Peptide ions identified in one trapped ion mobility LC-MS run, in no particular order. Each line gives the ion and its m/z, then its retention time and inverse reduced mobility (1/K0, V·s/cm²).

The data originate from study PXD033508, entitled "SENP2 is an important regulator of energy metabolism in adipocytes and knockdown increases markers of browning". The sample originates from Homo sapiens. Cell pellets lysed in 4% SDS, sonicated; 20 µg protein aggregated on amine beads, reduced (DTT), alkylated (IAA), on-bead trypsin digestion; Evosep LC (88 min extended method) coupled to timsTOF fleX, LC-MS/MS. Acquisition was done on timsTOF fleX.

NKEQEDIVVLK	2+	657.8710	15.9	0.913
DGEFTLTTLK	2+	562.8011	38.8	0.860
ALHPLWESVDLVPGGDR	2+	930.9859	54.5	1.112
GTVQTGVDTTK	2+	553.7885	4.9	0.840
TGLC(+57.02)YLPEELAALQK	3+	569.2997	63.7	0.811
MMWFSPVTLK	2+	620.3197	64.5	0.914
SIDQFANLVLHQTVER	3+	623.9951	64.2	0.855
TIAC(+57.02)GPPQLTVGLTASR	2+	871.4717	38.8	1.062
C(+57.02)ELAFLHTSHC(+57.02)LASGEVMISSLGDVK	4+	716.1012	57.5	0.940
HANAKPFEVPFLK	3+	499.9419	37.6	0.871
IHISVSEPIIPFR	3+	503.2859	49.2	0.774
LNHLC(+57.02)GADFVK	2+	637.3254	19.8	0.928
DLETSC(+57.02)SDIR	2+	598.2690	9.8	0.878
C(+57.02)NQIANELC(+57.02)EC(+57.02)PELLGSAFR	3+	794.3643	59.8	0.980
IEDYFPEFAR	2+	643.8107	49.3	0.890
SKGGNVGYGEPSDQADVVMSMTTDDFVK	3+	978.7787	51.5	0.971
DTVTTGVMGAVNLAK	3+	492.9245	41.8	0.797
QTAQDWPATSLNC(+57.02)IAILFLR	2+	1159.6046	80.6	1.270
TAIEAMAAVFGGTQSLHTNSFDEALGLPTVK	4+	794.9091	78.8	1.052
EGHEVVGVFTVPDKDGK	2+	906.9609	24.5	1.098
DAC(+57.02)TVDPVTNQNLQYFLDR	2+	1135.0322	59.2	1.195
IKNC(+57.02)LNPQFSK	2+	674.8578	10.4	0.930
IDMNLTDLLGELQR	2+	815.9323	79.6	1.048
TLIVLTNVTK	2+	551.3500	36.7	0.876
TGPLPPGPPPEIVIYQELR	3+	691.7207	66.0	0.896
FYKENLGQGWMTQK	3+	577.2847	31.1	0.791
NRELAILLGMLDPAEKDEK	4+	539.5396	73.4	0.788
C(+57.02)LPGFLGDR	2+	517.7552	36.9	0.830
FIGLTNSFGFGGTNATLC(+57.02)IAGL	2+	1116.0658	80.6	1.241
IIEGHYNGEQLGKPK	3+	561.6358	7.3	0.843
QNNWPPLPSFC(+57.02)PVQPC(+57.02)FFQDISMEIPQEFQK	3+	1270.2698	80.1	1.135
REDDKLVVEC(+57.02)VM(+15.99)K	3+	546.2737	9.8	0.821
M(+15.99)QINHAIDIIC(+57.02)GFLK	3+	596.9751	67.6	0.829
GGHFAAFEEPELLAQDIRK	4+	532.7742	47.8	0.800
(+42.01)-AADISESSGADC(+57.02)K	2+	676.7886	9.6	0.928
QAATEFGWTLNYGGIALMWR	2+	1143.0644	80.0	1.234
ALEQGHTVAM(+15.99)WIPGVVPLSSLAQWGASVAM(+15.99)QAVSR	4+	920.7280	80.4	1.127
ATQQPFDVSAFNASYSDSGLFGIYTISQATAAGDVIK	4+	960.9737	79.7	1.132
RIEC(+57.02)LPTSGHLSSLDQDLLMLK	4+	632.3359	55.1	0.868
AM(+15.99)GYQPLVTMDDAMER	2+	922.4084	44.8	1.091
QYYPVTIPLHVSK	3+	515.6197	38.3	0.807
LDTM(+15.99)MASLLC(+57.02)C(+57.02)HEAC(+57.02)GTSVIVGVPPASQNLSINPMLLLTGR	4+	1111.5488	79.5	1.024
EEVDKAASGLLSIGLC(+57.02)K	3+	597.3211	46.4	0.886
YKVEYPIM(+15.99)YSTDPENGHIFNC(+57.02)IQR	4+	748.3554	41.4	0.921
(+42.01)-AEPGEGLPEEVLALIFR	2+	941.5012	82.4	1.219
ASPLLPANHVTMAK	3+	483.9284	20.3	0.744
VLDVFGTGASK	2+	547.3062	32.3	0.836
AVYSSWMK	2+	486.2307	30.1	0.807
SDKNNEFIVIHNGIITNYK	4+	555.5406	36.8	0.803
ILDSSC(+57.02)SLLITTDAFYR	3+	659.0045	63.0	0.919